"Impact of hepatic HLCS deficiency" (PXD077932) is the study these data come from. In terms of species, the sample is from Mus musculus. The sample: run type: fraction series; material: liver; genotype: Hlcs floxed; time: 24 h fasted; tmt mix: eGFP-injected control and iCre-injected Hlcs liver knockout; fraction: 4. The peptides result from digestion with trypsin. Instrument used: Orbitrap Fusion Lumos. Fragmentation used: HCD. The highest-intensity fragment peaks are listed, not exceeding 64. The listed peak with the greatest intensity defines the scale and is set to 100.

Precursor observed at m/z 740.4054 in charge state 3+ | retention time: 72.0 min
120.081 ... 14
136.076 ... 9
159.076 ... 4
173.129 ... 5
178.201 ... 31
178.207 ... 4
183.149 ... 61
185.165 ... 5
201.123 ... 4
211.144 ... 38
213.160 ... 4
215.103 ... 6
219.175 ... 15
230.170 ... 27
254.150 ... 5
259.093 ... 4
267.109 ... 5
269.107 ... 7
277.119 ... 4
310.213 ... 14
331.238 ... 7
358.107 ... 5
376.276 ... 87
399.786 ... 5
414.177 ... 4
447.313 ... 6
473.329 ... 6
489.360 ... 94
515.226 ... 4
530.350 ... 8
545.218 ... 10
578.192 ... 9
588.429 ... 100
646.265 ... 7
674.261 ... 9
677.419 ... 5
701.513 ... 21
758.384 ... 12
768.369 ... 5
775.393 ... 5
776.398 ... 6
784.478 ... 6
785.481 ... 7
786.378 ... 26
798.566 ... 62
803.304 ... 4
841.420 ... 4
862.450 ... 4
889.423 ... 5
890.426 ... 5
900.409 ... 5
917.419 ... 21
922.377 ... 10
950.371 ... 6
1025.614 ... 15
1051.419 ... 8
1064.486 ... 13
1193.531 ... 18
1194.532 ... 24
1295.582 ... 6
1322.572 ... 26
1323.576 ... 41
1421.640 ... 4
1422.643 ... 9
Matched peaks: 376.276 -> y1, 489.360 -> y2, 588.429 -> y3, 701.513 -> y4, 798.566 -> y5, 399.786 -> y5^2, 159.076 -> b2, 786.378 -> b7, 917.419 -> b8, 1064.486 -> b9, 1193.531 -> b10, 1322.572 -> b11, 1421.640 -> b12, 254.150 -> b3-H2O, 768.369 -> b7-H2O, 758.384 -> a7, 889.423 -> a8, 173.129 -> internal SI-CO, 183.149 -> internal PI-CO, 185.165 -> internal IV-CO, 201.123 -> internal SI, 211.144 -> internal PI, 213.160 -> internal IV, 259.093 -> internal EE, 267.109 -> internal EH, 269.107 -> internal HM, 277.119 -> internal FE, 310.213 -> internal VPI, 414.177 -> internal FEH, 515.226 -> internal TFEH, 545.218 -> internal FEHM, 120.081 -> immonium F, 230.170 -> intact tag, 890.426 -> a8 isotope, 1194.532 -> b10 isotope, 1323.576 -> b11 isotope
Proposed peptides:
1. ASITFEHMFEEVPIVIK[TMT6plex] (99%)
Modified residues: a TMT 6/10/11-plex tag on K17
Theoretical neutral mass: 2218.1911 Da
Intensity explained: 78%
Bond coverage: 11 of 16
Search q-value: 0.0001
Measured neutral mass: 2218.194 Da
Order not shown by the fragments: A1-S2, I3-H7